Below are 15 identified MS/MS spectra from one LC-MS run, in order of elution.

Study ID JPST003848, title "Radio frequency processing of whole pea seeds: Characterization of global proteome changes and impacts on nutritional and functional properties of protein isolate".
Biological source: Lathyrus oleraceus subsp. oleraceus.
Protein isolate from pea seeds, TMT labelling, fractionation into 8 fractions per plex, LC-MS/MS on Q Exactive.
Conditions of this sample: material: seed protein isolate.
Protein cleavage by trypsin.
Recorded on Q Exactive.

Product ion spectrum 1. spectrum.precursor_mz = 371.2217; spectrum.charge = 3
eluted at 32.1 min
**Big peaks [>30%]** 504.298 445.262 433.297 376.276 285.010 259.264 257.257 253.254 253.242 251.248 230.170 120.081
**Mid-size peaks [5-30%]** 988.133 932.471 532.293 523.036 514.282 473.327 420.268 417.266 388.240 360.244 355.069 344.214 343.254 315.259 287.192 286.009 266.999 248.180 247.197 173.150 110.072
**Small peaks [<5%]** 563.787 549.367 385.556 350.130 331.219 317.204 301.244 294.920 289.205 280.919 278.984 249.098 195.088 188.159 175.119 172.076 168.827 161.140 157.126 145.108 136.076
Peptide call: [TMT6plex]-GTGSFGK[TMT6plex] - confident
Elemental formula: C44[13C]8H84N10[15N]2O14; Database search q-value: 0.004; Neutral mass: 1110.643 Da; Stretches of unproven order: none
Peak assignments:
376.276: y1
433.297: y2
287.192: b1
388.240: b2
445.262: b3
532.293: b4
514.282: b4-18
360.244: a2
417.266: a3
504.298: a4
120.081: Imm-F
230.170: tag ion

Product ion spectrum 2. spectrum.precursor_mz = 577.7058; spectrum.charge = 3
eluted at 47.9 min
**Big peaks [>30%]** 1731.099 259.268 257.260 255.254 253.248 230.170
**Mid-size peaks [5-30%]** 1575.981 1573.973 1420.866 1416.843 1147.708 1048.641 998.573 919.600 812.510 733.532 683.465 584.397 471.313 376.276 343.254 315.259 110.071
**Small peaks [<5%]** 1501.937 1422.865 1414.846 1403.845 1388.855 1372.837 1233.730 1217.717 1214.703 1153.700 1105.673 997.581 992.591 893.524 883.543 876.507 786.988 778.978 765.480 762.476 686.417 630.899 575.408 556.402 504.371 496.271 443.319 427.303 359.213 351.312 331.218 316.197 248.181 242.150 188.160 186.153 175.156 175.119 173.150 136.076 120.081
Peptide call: [TMT6plex]-LQLVEADK[TMT6plex]K[TMT6plex] - confident
Elemental formula: C70[13C]12H142N15[15N]3O21; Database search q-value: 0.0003; Neutral mass: 1730.096 Da; Stretches of unproven order: none
Peak assignments:
376.276: y1
733.532: y2
919.600: y4
1048.641: y5
1147.708: y6
630.899: y7^2+
1388.855: y8
343.254: b1
471.313: b2
584.397: b3
683.465: b4
812.510: b5
883.543: b6
998.573: b7
686.417: y8-17^2+
315.259: a1
443.319: a2
556.402: a3
1731.099: prec
230.170: tag ion

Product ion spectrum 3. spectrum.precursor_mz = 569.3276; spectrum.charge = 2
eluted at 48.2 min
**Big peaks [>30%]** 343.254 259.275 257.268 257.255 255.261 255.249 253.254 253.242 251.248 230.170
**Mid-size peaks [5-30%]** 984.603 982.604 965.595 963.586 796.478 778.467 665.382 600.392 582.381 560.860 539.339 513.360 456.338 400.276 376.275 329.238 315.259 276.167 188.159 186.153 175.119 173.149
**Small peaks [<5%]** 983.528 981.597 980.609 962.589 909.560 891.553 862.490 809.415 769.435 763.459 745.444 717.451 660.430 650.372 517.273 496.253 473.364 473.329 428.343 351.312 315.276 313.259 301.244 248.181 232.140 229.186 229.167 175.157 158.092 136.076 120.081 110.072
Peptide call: [TMT6plex]-VAIFSDTR - probable
Elemental formula: C48[13C]4H85N12[15N]O15; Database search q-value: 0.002; Neutral mass: 1136.641 Da; Stretches of unproven order: S5-D6
Peak assignments:
175.119: y1
276.167: y2
809.415: y7
329.238: b1
400.276: b2
513.360: b3
660.430: b4
862.490: b6
158.092: y1-17
301.244: a1
120.081: Imm-F
230.170: tag ion

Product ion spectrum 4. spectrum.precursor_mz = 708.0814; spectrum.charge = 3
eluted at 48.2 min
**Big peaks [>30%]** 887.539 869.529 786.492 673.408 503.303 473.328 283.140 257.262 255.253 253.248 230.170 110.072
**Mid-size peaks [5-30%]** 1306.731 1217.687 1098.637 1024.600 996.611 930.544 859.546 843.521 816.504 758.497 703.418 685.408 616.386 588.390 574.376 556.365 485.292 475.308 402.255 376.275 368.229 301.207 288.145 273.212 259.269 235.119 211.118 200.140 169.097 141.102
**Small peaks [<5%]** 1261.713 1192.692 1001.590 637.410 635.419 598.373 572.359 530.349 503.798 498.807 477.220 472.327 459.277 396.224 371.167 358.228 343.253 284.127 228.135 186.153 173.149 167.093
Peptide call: [TMT6plex]-ATTLGLTHPANIETPK[TMT6plex] - confident
Elemental formula: C89[13C]8H162N22[15N]2O28; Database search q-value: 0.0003; Neutral mass: 2121.222 Da; Stretches of unproven order: none
Peak assignments:
376.275: y1
473.328: y2
574.376: y3
703.418: y4
816.504: y5
930.544: y6
1001.590: y7
1098.637: y8
301.207: b1
402.255: b2
503.303: b3
616.386: b4
673.408: b5
786.492: b6
887.539: b7
1024.600: b8
1192.692: b10
1306.731: b11
556.365: y3-18
685.408: y4-18
1217.687: y9-18
485.292: b3-18
598.373: b4-18
869.529: b7-18
503.798: b8-18^2+
273.212: a1
475.308: a3
588.390: a4
758.497: a6
859.546: a7
141.102: int(PA-28)
169.097: int(PA)
200.140: int(NI-28)
228.135: int(NI)
235.119: int(HP)
283.140: int(PAN)
396.224: int(PANI)
110.072: Imm-H
230.170: tag ion

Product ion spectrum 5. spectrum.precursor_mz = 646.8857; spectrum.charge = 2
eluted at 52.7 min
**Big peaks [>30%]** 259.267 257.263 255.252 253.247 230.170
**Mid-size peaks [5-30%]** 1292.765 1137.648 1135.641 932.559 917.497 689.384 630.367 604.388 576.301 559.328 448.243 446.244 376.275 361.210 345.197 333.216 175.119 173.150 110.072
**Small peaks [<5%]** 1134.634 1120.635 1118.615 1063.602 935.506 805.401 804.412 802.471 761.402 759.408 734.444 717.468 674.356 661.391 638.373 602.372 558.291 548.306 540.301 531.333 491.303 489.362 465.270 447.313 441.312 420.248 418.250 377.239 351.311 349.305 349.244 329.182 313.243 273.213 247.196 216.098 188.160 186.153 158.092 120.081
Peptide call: [TMT6plex]-MSQLLDK[TMT6plex] - confident
Elemental formula: C51[13C]8H103N11[15N]2O16S; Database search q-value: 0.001; Neutral mass: 1291.757 Da; Stretches of unproven order: none
Peak assignments:
376.275: y1
491.303: y2
604.388: y3
717.468: y4
932.559: y6
361.210: b1
448.243: b2
576.301: b3
689.384: b4
802.471: b5
917.497: b6
558.291: b3-18
333.216: a1
420.248: a2
548.306: a3
661.391: a4
638.373: prec-17^2+
1292.765: prec
230.170: tag ion

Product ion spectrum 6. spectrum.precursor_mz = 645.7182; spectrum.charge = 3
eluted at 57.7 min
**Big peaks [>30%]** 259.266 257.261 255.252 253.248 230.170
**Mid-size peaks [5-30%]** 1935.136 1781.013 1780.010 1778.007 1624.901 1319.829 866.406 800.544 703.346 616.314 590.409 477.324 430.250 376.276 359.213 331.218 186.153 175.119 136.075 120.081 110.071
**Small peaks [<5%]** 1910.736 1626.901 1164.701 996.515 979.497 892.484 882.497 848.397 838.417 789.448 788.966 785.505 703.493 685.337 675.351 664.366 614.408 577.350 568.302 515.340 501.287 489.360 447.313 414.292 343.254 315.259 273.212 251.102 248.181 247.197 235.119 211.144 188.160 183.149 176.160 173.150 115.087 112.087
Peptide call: [TMT6plex]-EAADSYIRPLLTK[TMT6plex] - confident
Elemental formula: C82[13C]8H149N19[15N]2O25; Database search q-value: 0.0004; Neutral mass: 1934.133 Da; Stretches of unproven order: none
Peak assignments:
376.276: y1
477.324: y2
590.409: y3
703.493: y4
800.544: y5
1319.829: y9
788.966: y12^2+
359.213: b1
430.250: b2
501.287: b3
616.314: b4
703.346: b5
866.406: b6
979.497: b7
568.302: b8^2+
685.337: b5-18
848.397: b6-18
664.366: b10-18^2+
331.218: a1
675.351: a5
838.417: a6
1935.136: prec
112.087: Imm-R-17
136.075: Imm-Y
230.170: tag ion

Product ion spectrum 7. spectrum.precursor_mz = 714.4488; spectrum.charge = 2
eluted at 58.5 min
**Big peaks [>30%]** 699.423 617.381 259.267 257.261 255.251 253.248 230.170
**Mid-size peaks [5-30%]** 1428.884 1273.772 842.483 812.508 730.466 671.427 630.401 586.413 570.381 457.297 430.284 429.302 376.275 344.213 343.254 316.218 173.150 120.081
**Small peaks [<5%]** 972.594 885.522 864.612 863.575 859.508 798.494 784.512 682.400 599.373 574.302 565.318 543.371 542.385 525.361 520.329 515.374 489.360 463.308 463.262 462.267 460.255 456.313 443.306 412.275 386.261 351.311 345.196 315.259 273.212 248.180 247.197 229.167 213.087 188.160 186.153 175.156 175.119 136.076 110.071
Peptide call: [TMT6plex]-LSLSPDPIK[TMT6plex] - probable
Elemental formula: C60[13C]8H116N12[15N]2O18; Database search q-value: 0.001; Neutral mass: 1426.883 Da; Stretches of unproven order: P5-D6
Peak assignments:
376.275: y1
489.360: y2
586.413: y3
798.494: y5
885.522: y6
343.254: b1
430.284: b2
543.371: b3
630.401: b4
842.483: b6
412.275: b2-18
525.361: b3-18
315.259: a1
515.374: a3
230.170: tag ion
Probably mixed in: [TMT6plex]-NLLEIPGSK[TMT6plex] [z=2] - b2 457.297, y2 463.308, y3 520.329, b3 570.381, y4 617.381, b4 699.423, y5 730.466, b5 812.508, y6 859.508, y7 972.594

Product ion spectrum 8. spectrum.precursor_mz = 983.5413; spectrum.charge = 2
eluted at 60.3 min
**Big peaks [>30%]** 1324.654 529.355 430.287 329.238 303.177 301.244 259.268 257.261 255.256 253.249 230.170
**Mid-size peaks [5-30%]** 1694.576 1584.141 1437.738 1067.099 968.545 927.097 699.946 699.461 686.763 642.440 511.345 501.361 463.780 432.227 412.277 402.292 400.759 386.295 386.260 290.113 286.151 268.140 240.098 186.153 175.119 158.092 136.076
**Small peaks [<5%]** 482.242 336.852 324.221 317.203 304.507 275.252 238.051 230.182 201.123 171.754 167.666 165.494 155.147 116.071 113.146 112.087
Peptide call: [TMT6plex]-VTVLGTSGLAGSYVEQR - confident
Elemental formula: C83[13C]4H145N22[15N]O28; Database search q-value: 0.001; Neutral mass: 1965.068 Da; Stretches of unproven order: T6-E15
Peak assignments:
175.119: y1
303.177: y2
1324.654: y13
1437.738: y14
329.238: b1
430.287: b2
529.355: b3
642.440: b4
699.461: b5
158.092: y1-17
286.151: y2-17
412.277: b2-18
511.345: b3-18
301.244: a1
402.292: a2
501.361: a3
201.123: int(TV)
112.087: Imm-R-17
136.076: Imm-Y
230.170: tag ion

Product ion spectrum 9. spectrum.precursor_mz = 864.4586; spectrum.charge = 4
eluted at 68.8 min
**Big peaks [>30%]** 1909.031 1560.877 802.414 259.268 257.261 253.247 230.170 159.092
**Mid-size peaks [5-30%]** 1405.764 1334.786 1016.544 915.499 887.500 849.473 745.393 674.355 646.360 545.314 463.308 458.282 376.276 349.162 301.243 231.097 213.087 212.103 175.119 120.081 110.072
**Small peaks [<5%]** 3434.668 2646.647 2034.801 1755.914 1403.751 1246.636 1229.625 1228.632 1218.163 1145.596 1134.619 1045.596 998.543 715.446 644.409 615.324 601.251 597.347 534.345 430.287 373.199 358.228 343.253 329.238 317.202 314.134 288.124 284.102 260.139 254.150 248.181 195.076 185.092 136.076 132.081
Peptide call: [+229.1629]-VESEAGLTETWNPNHPELK[+229.1629]C[+45.9877]AGVSLIR - probable
Neutral mass: 3453.805 Da
Peak assignments:
175.119: y1
644.409: y6
715.446: y7
358.228: y7^2+
1334.786: y10
1560.877: y12
849.473: y13^2+
1909.031: y15
329.238: b1
458.282: b2
545.314: b3
674.355: b4
745.393: b5
802.414: b6
915.499: b7
1016.544: b8
1145.596: b9
1246.636: b10
998.543: b8-18
1228.632: b10-18
301.243: a1
430.287: a2
646.360: a4
887.500: a7
212.103: int(NP)
213.087: int(TE-18)
231.097: int(TE)
349.162: int(PNH)
110.072: Imm-H
159.092: Imm-W
230.170: tag ion
1229.625: b10-18 iso1

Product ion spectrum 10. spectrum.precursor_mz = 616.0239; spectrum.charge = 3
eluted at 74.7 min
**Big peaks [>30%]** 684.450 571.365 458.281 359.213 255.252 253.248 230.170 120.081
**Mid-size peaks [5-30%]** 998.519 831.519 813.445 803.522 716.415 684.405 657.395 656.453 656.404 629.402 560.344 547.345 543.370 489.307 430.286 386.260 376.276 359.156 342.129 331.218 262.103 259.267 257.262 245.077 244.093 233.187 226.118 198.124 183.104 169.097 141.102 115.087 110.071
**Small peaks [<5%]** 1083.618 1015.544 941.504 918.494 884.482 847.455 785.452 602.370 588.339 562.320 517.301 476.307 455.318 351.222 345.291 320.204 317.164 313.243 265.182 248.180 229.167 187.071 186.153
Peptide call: [TMT6plex]-EVLLFPAMK[TMT6plex]PQD - confident
Elemental formula: C80[13C]8H142N16[15N]2O22S; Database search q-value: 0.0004; Neutral mass: 1845.050 Da; Stretches of unproven order: Q11-D12
Peak assignments:
262.103: y2
359.156: y3
716.415: y4
847.455: y5
918.494: y6
1015.544: y7
359.213: b1
458.281: b2
571.365: b3
684.450: b4
831.519: b5
244.093: y2-18
245.077: y2-17
342.129: y3-17
998.519: y7-17
331.218: a1
430.286: a2
543.370: a3
656.453: a4
803.522: a5
141.102: int(PA-28)
169.097: int(PA)
198.124: int(PQ-28)
226.118: int(PQ)
455.318: int(K[TMT6plex]P)
489.307: int(MK[TMT6plex])
560.344: int(AMK[TMT6plex])
657.395: int(PAMK[TMT6plex])
120.081: Imm-F
230.170: tag ion

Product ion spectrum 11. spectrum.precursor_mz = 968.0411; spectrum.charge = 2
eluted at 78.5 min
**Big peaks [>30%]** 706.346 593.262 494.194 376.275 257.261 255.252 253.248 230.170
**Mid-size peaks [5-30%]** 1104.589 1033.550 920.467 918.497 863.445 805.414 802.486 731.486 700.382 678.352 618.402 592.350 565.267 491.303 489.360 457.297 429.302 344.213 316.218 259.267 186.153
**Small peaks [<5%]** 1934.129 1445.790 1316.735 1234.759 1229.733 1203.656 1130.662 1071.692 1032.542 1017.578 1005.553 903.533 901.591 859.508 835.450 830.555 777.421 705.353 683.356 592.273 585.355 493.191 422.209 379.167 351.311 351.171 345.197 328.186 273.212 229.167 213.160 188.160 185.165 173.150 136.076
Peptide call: [+229.1629]-C[+45.9877]DVIVINTPLTDK[+229.1629] - probable
Neutral mass: 1934.068 Da
Peak assignments:
376.275: y1
491.303: y2
592.350: y3
802.486: y5
903.533: y6
1017.578: y7
1130.662: y8
1229.733: y9
379.167: b1
494.194: b2
593.262: b3
706.346: b4
805.414: b5
918.497: b6
1032.542: b7
351.171: a1
565.267: a3
678.352: a4
777.421: a5
328.186: int(DVI)
230.170: tag ion
Probably mixed in: [TMT6plex]-NIENYGLAVLEIK[TMT6plex] [z=2] - b2 457.297, y2 489.360, y3 618.402, b4 700.382, y4 731.486, y5 830.555, b5 863.445, y6 901.591, b6 920.467, b7 1033.550, y8 1071.692, b8 1104.589, b9 1203.656, y9 1234.759, b10 1316.735, b11 1445.790

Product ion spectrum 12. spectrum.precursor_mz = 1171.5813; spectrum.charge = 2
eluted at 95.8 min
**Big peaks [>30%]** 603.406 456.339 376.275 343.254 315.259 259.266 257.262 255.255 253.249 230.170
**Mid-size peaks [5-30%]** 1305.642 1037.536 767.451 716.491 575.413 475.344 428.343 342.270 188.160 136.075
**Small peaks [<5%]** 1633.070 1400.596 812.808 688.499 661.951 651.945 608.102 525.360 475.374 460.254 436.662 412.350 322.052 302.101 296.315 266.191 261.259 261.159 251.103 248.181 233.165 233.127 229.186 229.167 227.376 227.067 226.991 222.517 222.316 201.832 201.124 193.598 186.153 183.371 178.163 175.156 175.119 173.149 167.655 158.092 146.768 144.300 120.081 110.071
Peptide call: [+229.1629]-ILFIC[+45.9877]GDYMEDYEVK[+229.1629] - probable
Neutral mass: 2341.148 Da
Peak assignments:
376.275: y1
475.344: y2
767.451: y4
343.254: b1
456.339: b2
603.406: b3
716.491: b4
1037.536: b7
315.259: a1
428.343: a2
575.413: a3
688.499: a4
233.165: int(LF-28)
261.159: int(LF)
322.052: int(C[+45.9877]GD)
120.081: Imm-F
136.075: Imm-Y
230.170: tag ion

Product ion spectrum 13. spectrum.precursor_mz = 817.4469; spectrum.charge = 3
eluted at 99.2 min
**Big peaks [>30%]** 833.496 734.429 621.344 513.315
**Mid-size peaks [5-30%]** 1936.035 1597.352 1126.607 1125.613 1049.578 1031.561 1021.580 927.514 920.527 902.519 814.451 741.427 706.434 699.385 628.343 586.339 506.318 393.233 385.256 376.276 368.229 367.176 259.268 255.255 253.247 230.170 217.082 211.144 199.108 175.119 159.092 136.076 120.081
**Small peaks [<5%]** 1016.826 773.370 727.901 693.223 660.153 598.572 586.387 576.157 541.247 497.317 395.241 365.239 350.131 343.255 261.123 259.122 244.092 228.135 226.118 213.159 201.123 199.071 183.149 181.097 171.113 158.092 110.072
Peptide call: [TMT6plex]-YIDIVSELYPTWLDGAPLR - confident
Elemental formula: C113[13C]4H177N24[15N]O32; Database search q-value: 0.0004; Neutral mass: 2449.319 Da; Stretches of unproven order: L8-Y9, P10-T11, G15-A16, P17-L18
Peak assignments:
175.119: y1
385.256: y3
513.315: y5
628.343: y6
741.427: y7
927.514: y8
1125.613: y10
393.233: b1
506.318: b2
621.344: b3
734.429: b4
833.496: b5
920.527: b6
1049.578: b7
158.092: y1-17
368.229: y3-17
902.519: b6-18
1031.561: b7-18
365.239: a1
706.434: a4
1021.580: a7
171.113: int(PT-28)
181.097: int(PT-18)
183.149: int(PL-28)
199.071: int(SE-18)
199.108: int(PT)
211.144: int(PL)
213.159: int(IV)
217.082: int(SE)
226.118: int(GAP)
244.092: int(DGA)
261.123: int(YP)
136.076: Imm-Y
159.092: Imm-W
230.170: tag ion
1126.607: y10 iso1

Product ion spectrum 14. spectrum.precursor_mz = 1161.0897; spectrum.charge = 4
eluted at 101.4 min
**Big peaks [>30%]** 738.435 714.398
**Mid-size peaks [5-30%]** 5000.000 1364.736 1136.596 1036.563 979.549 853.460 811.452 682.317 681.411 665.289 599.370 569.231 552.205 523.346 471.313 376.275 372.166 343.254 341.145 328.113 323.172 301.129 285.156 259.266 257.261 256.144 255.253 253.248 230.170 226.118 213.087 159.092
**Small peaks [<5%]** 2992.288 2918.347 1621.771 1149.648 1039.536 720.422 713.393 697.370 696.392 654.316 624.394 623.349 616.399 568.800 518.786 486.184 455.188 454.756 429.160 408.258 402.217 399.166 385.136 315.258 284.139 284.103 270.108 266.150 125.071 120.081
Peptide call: [TMT6plex]-LQQDPPAGISGAPQDNNIMLWNAVIFGPDDTPWDGGTFK[TMT6plex] - probable
Elemental formula: C204[13C]8H316N50[15N]2O63S; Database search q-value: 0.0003; Neutral mass: 4640.330 Da; Stretches of unproven order: P6-A7, S10-A12, P13-F26, G27-T31
Peak assignments:
376.275: y1
523.346: y2
624.394: y3
681.411: y4
738.435: y5
853.460: y6
1039.536: y7
1136.596: y8
568.800: y8^2+
1621.771: y13
343.254: b1
471.313: b2
599.370: b3
714.398: b4
811.452: b5
979.549: b7
1036.563: b8
1149.648: b9
1364.736: b12
720.422: y5-18
696.392: b4-18
697.370: b4-17
315.258: a1
213.087: int(DP)
226.118: int(PQ)
256.144: int(PW-28)
266.150: int(PPA)
270.108: int(GPD)
284.139: int(PW)
285.156: int(NAV)
301.129: int(WN)
323.172: int(PPAG)
328.113: int(PDD)
341.145: int(QDP)
372.166: int(WNA)
385.136: int(GPDD)
399.166: int(PWD)
429.160: int(PDDT)
455.188: int(PQDN)
569.231: int(PQDNN)
682.317: int(PQDNNI)
120.081: Imm-F
159.092: Imm-W
230.170: tag ion

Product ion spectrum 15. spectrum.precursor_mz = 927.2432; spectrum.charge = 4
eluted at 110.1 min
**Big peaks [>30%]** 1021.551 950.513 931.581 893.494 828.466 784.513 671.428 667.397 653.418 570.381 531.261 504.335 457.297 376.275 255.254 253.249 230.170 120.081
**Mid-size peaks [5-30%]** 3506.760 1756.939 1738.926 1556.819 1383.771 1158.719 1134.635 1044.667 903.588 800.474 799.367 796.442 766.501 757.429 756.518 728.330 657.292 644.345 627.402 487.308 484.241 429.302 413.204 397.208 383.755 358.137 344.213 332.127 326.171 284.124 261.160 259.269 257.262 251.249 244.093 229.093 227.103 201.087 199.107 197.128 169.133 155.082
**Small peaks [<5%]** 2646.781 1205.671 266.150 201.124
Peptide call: [TMT6plex]-NLLTLFLNNEGDISPVEAMEAAIAGPEYQK[TMT6plex] - confident
Elemental formula: C160[13C]8H267N37[15N]2O52S; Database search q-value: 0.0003; Neutral mass: 3704.944 Da; Stretches of unproven order: N8-A21
Peak assignments:
376.275: y1
504.335: y2
667.397: y3
796.442: y4
893.494: y5
950.513: y6
1021.551: y7
1134.635: y8
1205.671: y9
344.213: b1
457.297: b2
570.381: b3
671.428: b4
784.513: b5
931.581: b6
1044.667: b7
487.308: y2-17
653.418: b4-18
766.501: b5-18
1383.771: b10-18
1556.819: b12-17
1756.939: b14-17
429.302: a2
756.518: a5
903.588: a6
155.082: int(GP)
169.133: int(PV-28)
197.128: int(PV)
199.107: int(PE-28)
201.087: int(EA)
201.124: int(IS)
227.103: int(PE)
229.093: int(NN)
244.093: int(NE)
261.160: int(LF)
284.124: int(GPE)
326.171: int(PVE)
332.127: int(EAM)
358.137: int(NNE)
397.208: int(PVEA)
413.204: int(DISP)
657.292: int(PVEAME)
120.081: Imm-F
230.170: tag ion